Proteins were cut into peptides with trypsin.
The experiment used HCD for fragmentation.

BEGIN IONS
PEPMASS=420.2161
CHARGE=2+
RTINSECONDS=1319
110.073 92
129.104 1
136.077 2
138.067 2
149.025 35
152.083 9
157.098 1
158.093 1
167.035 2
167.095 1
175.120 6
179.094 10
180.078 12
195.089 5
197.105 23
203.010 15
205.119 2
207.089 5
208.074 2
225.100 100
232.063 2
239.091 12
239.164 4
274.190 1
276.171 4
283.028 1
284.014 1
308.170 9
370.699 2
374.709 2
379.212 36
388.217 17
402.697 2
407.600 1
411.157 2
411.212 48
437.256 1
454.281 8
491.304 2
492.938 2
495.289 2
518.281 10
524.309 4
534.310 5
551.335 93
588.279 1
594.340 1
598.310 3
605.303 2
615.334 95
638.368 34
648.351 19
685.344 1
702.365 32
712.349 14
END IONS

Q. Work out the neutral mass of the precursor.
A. 838.418 Da [(m/z − 1.00728) × 2].

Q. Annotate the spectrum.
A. [(110.07, "imm H"), (158.09, "y1-NH3"), (175.12, "y1"), (197.11, "a2"), (207.09, "b2-H2O"), (225.10, "b2"), (274.19, "y2"), (276.17, "y5-CH4SO 2+"), (308.17, "y5 2+"), (388.22, "precursor-CH4SO 2+"), (411.21, "precursor-H2O 2+"), (454.28, "y4-CH4SO"), (518.28, "y4"), (551.34, "y5-CH4SO"), (598.31, "y5-NH3"), (615.33, "y5"), (638.37, "y6-CH4SO"), (685.34, "y6-NH3"), (702.37, "y6")]

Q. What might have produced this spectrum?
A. HSPPM[+15.9949]VR
Est. probability: 0.99

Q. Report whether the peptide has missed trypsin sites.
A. None present.